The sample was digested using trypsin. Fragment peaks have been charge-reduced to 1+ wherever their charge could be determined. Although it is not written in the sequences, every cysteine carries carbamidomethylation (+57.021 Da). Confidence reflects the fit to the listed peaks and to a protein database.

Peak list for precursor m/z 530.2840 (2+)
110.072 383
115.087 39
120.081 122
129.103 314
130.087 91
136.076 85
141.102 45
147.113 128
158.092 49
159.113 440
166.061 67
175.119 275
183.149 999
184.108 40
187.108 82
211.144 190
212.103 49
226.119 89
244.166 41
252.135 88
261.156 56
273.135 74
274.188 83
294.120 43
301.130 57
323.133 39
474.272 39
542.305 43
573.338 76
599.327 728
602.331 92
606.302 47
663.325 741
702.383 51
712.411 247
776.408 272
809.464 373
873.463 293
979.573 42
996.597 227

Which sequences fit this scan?
SVPIGGM[Oxidation]VQR
Confidence in the match: firm, 99%
Other possibilities: nothing close

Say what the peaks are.
663.325 = y6 | 599.327 = y6-CH4SO | 159.113 = a2 | 809.464 = y8-CH4SO | 873.463 = y8 | 175.119 = y1 | 776.408 = y7 | 712.411 = y7-CH4SO | 187.108 = b2 | 158.092 = y1-NH3 | 606.302 = y5 | 542.305 = y5-CH4SO

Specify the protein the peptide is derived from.
proteasome endopeptidase complex (LOC118263013, A0A2H1VFD5, Spodoptera frugiperda), residues 138 to 147; number of other genes with the same peptide: 1.

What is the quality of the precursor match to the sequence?
The calculated m/z comes out at 530.2844, for an error of -0.8 ppm.

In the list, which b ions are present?
b2.